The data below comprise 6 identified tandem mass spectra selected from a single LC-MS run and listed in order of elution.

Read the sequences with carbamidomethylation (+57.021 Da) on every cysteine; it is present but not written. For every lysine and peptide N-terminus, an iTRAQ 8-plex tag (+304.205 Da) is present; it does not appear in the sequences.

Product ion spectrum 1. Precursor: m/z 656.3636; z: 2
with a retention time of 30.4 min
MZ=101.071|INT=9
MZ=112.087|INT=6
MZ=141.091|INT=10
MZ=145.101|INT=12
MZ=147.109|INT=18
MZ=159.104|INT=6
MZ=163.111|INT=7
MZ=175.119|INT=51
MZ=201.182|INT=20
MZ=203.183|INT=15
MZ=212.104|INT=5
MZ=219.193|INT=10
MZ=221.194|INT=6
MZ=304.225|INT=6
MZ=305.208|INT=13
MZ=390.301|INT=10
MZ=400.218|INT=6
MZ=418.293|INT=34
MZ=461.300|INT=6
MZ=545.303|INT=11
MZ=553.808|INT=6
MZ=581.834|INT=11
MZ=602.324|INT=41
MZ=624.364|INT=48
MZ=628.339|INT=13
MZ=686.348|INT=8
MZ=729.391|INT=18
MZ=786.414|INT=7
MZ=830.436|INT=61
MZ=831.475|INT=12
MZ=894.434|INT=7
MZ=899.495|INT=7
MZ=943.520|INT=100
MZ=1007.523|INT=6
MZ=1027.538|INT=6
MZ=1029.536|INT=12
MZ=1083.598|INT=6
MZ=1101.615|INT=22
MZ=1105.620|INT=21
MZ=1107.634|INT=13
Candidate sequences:
  ITTM(+15.99)QLER (confidence 90%)
Mods: oxidation on M4
Precursor error: -3.4 ppm
Backbone bonds with an ion: 3 of 7
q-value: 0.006
Source protein: Eukaryotic translation initiation factor 3 subunit A (EIF3A, A0A452EWF9)
Precursor neutral mass: 1310.713 Da
Fragment matches:
* 101.071 = immonium Q
* 112.087 = immonium R-NH3
* 175.119 = y1
* 390.301 = a1
* 400.218 = y3-NH3
* 418.293 = b1
* 545.303 = y4
* 624.364 = p-CH4SO++
* 628.339 = y5-CH4SO
* 729.391 = y6-CH4SO
* 830.436 = y7-CH4SO
* 894.434 = y7

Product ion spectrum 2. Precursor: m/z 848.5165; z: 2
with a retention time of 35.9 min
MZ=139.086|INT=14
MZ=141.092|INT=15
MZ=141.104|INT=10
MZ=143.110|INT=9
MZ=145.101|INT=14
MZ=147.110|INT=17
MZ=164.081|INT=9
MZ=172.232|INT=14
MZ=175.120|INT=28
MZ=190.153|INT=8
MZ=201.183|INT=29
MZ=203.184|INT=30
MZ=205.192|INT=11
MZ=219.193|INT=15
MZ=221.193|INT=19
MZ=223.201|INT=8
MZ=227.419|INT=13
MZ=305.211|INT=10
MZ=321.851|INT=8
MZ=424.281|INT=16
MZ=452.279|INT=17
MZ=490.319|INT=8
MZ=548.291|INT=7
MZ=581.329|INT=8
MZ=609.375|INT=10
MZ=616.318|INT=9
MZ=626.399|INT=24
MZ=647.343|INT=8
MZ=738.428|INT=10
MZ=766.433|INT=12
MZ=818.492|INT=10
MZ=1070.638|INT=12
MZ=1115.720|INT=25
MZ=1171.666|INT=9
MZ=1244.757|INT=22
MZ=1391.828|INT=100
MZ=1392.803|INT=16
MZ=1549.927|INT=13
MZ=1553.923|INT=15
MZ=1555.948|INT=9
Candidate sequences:
  FEGKPLLQR (confidence 95%)
Mods: only the fixed ones
Precursor error: -6.4 ppm
Backbone bonds with an ion: 4 of 8
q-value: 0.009
Precursor neutral mass: 1695.018 Da
Fragment matches:
* 175.120 = y1
* 305.211 = cleaved tag
* 424.281 = a1
* 452.279 = b1
* 581.329 = b2
* 609.375 = y5-NH3
* 626.399 = y5
* 1070.638 = b4
* 1115.720 = y7
* 1244.757 = y8

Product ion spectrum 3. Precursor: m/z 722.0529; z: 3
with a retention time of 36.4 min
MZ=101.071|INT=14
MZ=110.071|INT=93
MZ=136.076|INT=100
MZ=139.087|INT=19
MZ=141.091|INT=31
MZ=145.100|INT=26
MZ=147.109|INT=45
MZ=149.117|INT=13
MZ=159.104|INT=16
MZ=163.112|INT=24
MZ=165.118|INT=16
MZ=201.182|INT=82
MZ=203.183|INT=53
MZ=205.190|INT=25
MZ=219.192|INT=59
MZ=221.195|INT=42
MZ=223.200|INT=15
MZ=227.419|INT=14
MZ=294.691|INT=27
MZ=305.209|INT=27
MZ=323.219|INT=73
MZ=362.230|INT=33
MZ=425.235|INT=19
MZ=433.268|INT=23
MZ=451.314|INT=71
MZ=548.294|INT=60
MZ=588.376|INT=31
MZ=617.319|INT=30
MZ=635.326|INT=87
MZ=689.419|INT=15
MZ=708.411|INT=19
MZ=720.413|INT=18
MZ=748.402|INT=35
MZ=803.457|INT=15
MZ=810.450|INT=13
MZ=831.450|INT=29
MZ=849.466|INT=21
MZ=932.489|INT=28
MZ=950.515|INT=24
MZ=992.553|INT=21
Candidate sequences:
  GADSITTYTFNTHK (confidence 99%)
Mods: only the fixed ones
Precursor error: -2.4 ppm
Backbone bonds with an ion: 11 of 13
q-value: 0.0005
Precursor neutral mass: 2163.137 Da
Fragment matches:
* 110.071 = immonium H
* 136.076 = immonium Y
* 294.691 = y2++
* 305.209 = cleaved tag
* 362.230 = b1
* 433.268 = b2
* 451.314 = y1
* 548.294 = b3
* 588.376 = y2
* 617.319 = b4-H2O
* 635.326 = b4
* 689.419 = y3
* 720.413 = a5
* 748.402 = b5
* 803.457 = y4
* 831.450 = b6-H2O
* 849.466 = b6
* 932.489 = b7-H2O
* 950.515 = b7

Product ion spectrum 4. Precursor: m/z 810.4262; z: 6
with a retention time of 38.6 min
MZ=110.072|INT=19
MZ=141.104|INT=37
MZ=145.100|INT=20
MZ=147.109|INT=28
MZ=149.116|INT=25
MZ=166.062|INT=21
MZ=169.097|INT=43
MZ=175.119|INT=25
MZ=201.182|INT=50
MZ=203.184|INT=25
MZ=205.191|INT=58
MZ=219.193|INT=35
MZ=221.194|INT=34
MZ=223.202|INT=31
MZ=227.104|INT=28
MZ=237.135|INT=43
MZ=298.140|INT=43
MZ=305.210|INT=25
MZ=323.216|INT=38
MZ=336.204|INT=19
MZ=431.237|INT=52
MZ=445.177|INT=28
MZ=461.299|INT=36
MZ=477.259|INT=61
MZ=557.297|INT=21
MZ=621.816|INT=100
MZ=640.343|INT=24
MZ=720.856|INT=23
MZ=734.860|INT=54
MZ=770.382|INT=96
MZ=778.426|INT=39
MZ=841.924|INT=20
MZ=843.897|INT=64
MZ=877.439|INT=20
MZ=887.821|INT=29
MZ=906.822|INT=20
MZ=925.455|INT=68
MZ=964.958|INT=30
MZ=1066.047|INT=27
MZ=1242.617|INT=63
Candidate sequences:
  VHVSEEGAEPEAM(+15.99)LEVLGPKPALPAGTEDTAKEDAANR (confidence 90%)
Mods: oxidation on M13
Precursor error: -2.8 ppm
Backbone bonds with an ion: 11 of 37
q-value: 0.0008
Precursor neutral mass: 4856.514 Da
Fragment matches:
* 110.072 = immonium H
* 141.104 = internal-PA-CO
* 169.097 = internal-PA
* 175.119 = y1
* 227.104 = internal-EP
* 237.135 = internal-HV
* 298.140 = internal-AEP
* 305.210 = cleaved tag
* 431.237 = y4
* 445.177 = internal-PEAM(+15.99)
* 557.297 = b8++
* 621.816 = b9++
* 640.343 = y9++
* 734.860 = b11++
* 770.382 = b12++
* 843.897 = b13++
* 925.455 = y15++
* 964.958 = b15++
* 1066.047 = y18++
* 1242.617 = b9

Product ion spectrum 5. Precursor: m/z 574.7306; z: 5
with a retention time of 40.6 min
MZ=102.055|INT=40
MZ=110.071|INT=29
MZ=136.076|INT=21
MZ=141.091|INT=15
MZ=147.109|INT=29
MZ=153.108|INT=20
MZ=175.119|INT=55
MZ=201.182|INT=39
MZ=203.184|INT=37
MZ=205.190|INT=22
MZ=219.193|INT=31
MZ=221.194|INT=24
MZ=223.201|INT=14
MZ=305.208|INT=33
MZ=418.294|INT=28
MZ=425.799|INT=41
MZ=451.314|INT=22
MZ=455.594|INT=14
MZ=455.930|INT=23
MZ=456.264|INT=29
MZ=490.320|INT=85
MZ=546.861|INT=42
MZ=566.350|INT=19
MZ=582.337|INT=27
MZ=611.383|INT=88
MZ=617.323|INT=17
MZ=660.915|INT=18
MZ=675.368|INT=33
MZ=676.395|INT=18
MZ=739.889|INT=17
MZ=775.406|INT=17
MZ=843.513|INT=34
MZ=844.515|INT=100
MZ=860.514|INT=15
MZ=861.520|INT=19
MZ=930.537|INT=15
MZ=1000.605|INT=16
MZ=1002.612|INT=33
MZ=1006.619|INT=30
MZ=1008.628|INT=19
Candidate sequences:
  LKELEVAEGEGGKAELER (confidence 99%)
Mods: only the fixed ones
Precursor error: -5.5 ppm
Backbone bonds with an ion: 11 of 17
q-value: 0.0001
Source protein: Hsp90 co-chaperone Cdc37 (CDC37, A0A452DMC5)
Precursor neutral mass: 2868.617 Da
Fragment matches:
* 102.055 = immonium E
* 175.119 = y1
* 305.208 = cleaved tag
* 418.294 = b1
* 425.799 = b2++
* 490.320 = b3++
* 546.861 = b4++
* 582.337 = y8++
* 611.383 = b5++
* 617.323 = y5
* 660.915 = b6++
* 675.368 = y10++
* 739.889 = y11++
* 775.406 = y12++

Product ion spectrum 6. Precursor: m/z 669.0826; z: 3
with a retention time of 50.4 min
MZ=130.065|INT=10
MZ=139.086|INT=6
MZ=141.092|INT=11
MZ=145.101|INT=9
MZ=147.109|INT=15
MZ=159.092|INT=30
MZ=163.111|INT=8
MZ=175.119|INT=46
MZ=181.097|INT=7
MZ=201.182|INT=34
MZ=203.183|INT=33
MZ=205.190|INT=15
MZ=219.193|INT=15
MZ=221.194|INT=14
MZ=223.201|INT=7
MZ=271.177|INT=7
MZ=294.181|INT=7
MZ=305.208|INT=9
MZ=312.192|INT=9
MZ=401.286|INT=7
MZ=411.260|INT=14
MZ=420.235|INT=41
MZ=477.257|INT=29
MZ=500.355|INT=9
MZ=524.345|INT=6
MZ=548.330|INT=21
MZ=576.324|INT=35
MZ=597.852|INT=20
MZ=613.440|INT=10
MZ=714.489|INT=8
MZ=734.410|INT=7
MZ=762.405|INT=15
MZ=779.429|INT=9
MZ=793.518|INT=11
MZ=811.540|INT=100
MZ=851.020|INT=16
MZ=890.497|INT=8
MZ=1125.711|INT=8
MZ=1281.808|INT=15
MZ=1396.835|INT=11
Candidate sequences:
  DGVWKPTLVILR (confidence 99%)
Mods: only the fixed ones
Precursor error: -4.3 ppm
Backbone bonds with an ion: 10 of 11
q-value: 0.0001
Precursor neutral mass: 2004.226 Da
Fragment matches:
* 159.092 = immonium W
* 175.119 = y1
* 271.177 = y2-NH3
* 294.181 = internal-PTL-H2O
* 312.192 = internal-PTL
* 401.286 = y3
* 411.260 = internal-PTLV
* 420.235 = b1
* 477.257 = b2
* 500.355 = y4
* 524.345 = internal-PTLVI
* 548.330 = a3
* 576.324 = b3
* 597.852 = b5++
* 613.440 = y5
* 714.489 = y6
* 734.410 = a4
* 762.405 = b4
* 793.518 = y11++
* 811.540 = y7
* 851.020 = b10-NH3++

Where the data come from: Sample source (organism): Capra hircus. Conditions of this sample: strain: Anhui white goat; material: ovary; itraq mix: prepubertal and pubertal ovaries. The digestion used trypsin. Instrument for these spectra: Q Exactive HF.